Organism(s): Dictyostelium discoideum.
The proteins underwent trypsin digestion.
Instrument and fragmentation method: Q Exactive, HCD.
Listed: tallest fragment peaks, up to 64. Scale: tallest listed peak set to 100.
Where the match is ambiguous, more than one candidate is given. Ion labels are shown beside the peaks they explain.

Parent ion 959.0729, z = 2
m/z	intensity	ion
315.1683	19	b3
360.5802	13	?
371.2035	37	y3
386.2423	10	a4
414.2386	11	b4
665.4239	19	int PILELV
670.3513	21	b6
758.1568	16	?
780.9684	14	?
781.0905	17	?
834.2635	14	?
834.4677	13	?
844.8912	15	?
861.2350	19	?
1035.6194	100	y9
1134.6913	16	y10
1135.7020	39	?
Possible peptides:
- ISNVQQLVPILELVHSK - 90%
Modifications: none
Formula: C87H149N23O25
Theoretical neutral mass: 1916.1095 Da
Bond coverage: 6 of 16
Source protein: 60 kDa heat shock protein, mitochondrial (hspA, Q54J97)